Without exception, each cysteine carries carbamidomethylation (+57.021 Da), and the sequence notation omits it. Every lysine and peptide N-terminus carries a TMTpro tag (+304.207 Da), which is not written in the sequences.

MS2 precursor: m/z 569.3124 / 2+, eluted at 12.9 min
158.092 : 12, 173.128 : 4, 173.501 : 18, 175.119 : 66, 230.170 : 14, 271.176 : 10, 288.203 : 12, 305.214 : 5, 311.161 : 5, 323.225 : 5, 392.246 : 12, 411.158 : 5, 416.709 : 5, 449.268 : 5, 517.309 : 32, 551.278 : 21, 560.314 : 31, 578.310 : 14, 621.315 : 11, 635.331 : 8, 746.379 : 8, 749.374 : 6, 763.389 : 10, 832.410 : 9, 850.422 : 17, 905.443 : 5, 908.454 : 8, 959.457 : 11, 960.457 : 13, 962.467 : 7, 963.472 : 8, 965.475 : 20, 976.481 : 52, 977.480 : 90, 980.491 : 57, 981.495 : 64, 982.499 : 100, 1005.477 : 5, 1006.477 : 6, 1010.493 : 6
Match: SADGQSIR (prob. 0.99)
Modifications: only the fixed ones
Calculated mass: 1136.6110 Da
Precursor error: -0.7 ppm
Cleavages seen: 6 of 7
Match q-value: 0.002
Precursor neutral mass: 1136.610 Da
Annotated peaks: y1 = 175.12 | y2 = 288.20 | y5 = 560.31 | y7 = 746.38 | b1 = 392.25 | b3 = 578.31 | b4 = 635.33 | b5 = 763.39 | b6 = 850.42 | y1-NH3 = 158.09 | y2-NH3 = 271.18 | b6-H2O = 832.41 | cleaved tag = 305.21

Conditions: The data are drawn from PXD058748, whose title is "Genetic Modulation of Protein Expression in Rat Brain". Origin (species): Rattus norvegicus. Recorded for this sample: material: whole brain. Digest: trypsin. The measurements used Orbitrap Fusion as the mass spectrometer and HCD for fragmentation.